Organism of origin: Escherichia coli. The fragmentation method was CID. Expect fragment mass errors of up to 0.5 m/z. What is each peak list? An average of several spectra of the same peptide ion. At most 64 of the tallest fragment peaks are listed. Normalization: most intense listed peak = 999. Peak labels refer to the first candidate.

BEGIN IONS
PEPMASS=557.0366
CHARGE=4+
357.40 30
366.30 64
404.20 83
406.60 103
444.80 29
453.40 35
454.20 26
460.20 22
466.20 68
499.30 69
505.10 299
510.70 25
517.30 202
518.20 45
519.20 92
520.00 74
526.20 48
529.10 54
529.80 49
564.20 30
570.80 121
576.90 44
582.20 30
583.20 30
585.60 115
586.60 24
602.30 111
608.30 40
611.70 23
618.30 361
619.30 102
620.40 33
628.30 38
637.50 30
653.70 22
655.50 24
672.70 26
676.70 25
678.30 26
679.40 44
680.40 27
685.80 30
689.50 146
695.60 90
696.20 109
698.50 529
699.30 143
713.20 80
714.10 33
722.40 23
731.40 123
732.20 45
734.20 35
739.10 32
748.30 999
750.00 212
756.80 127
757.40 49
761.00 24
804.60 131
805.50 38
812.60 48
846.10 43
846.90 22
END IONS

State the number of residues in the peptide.
The peptide has 18 residues.

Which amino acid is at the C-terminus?
K, lysine.

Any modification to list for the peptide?
Yes. To report: carbamidomethylation on C1 and carbamidomethylation on C16.

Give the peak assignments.
b12++ at 748.30, b11++ at 698.50, y5 at 618.30, y4 at 517.30, b13++ at 804.60, y6 at 731.40, b9++ at 585.60, y5 iso1 at 619.30, y3 at 404.20, y4 iso1 at 518.20, b4-H2O at 564.20, b4 at 582.20

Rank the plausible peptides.
1. C(+57.02)HFHLPIYTPEVLTLC(+57.02)PK	near certain

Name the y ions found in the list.
y3, y4, y5 and y6.

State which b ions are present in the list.
b4, b9, b11, b12 and b13.

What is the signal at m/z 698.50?
Identity of m/z 698.50: b11++ - the first 11 residues (CHFHLPIYTPE), charge 2+.